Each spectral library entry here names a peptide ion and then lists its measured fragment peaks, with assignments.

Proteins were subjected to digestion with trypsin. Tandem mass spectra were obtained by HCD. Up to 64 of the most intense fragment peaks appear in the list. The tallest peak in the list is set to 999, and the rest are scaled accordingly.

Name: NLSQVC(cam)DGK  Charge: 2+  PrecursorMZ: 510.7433
m/z: 72.081 Int.: 89 imm(V)
m/z: 74.060 Int.: 30
m/z: 75.055 Int.: 34
m/z: 84.044 Int.: 60 imm(Q-NH3)
m/z: 84.081 Int.: 141 imm(K-NH3)
m/z: 86.060 Int.: 16
m/z: 86.096 Int.: 644 imm(L/I)
m/z: 87.055 Int.: 70 a1
m/z: 88.039 Int.: 295 imm(D)
m/z: 88.075 Int.: 43
m/z: 91.704 Int.: 37
m/z: 98.096 Int.: 37
m/z: 101.071 Int.: 70 imm(Q)
m/z: 102.055 Int.: 23
m/z: 105.065 Int.: 21
m/z: 110.071 Int.: 94
m/z: 120.080 Int.: 59
m/z: 129.102 Int.: 170 y1-H2O
m/z: 130.086 Int.: 67 y1-NH3
m/z: 131.081 Int.: 48
m/z: 132.081 Int.: 19
m/z: 133.043 Int.: 21 imm(C(cam))
m/z: 136.075 Int.: 94
m/z: 138.091 Int.: 67
m/z: 141.102 Int.: 78
m/z: 143.081 Int.: 39
m/z: 143.118 Int.: 271
m/z: 147.113 Int.: 61 y1
m/z: 155.118 Int.: 215
m/z: 158.092 Int.: 18
m/z: 159.076 Int.: 19
m/z: 165.054 Int.: 30
m/z: 167.093 Int.: 55
m/z: 173.128 Int.: 35 internal LS-CO
m/z: 175.119 Int.: 31
m/z: 177.102 Int.: 29
m/z: 181.060 Int.: 22
m/z: 182.081 Int.: 55
m/z: 182.129 Int.: 17
m/z: 183.112 Int.: 281 internal LS-H2O
m/z: 186.123 Int.: 32 y2-H2O
m/z: 193.097 Int.: 22
m/z: 198.087 Int.: 26 internal SQ-H2O
m/z: 200.139 Int.: 999 a2
m/z: 201.123 Int.: 19 internal LS
m/z: 204.134 Int.: 123 y2
m/z: 211.107 Int.: 115 b2-NH3
m/z: 216.097 Int.: 70 internal SQ
m/z: 228.134 Int.: 214 b2
m/z: 234.123 Int.: 30
m/z: 240.134 Int.: 19
m/z: 256.128 Int.: 25
m/z: 276.065 Int.: 22 internal C(cam)D
m/z: 279.133 Int.: 119
m/z: 280.130 Int.: 43
m/z: 281.113 Int.: 23
m/z: 297.156 Int.: 29 b3-H2O
m/z: 315.169 Int.: 29 b3
m/z: 319.161 Int.: 43 y3
m/z: 461.177 Int.: 17 y4-H2O
m/z: 479.189 Int.: 81 y4
m/z: 578.259 Int.: 64 y5
m/z: 689.291 Int.: 28 y6-NH3
m/z: 793.347 Int.: 45 y7
Reliability: 0.99